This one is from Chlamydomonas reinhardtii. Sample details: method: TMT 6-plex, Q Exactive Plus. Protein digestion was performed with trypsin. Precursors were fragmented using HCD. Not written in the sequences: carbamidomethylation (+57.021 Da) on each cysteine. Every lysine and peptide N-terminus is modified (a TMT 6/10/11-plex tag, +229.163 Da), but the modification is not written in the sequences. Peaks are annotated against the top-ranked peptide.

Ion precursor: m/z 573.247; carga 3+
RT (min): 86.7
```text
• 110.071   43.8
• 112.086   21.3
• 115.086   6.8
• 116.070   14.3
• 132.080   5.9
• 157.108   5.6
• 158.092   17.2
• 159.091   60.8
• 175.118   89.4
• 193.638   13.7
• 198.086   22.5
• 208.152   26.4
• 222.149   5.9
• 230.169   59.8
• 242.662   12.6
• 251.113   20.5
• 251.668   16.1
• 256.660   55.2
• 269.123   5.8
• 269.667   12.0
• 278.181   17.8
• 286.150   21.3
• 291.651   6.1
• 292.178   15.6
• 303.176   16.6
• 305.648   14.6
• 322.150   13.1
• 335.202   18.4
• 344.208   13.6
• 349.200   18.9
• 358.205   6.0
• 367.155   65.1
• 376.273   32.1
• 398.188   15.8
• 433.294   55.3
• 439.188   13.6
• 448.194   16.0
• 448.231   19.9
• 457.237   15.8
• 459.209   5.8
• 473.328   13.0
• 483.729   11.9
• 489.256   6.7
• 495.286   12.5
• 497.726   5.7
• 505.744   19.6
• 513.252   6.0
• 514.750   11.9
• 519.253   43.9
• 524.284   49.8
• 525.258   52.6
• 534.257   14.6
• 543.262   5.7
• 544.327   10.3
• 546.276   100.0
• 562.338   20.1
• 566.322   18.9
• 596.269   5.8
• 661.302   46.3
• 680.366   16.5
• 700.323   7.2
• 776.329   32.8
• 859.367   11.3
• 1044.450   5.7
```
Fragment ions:
  112.09 imm. R-NH3
  157.11 y1-H2O
  158.09 y1-NH3
  159.09 imm. W
  175.12 y1
  193.64 b1(2+)
  222.15 b2(2+)
  230.17 whole tag
  256.66 b3-H3PO4(2+)
  286.15 y2-NH3
  292.18 b4-H3PO4(2+)
  303.18 y2
  305.65 b3(2+)
  322.15 y5-H2O(2+)
  349.20 b5-H3PO4(2+)
  398.19 b5(2+)
  489.26 y3
  546.28 y4
  661.30 y5
  776.33 y6
  859.37 precursor(2+)
  1044.45 y9-CH4SO
Putative peptide: RGS[Phospho]ANM[Oxidation]DDGWQR
Match probability: 0.99
Other candidates: none in contention
Molecular formula: C63[13C]4H106N22[15N]O26PS | Monoisotopic mass: 1716.7242 Da | Share of listed intensity explained: 45% | Bonds covered: 10 of 11 | Protein: MI domain-containing protein (CHLRE_17g696250v5, A0A2K3CNL9) | Position in protein: 1043-1054 | Residues whose order the peaks leave open: A4-N5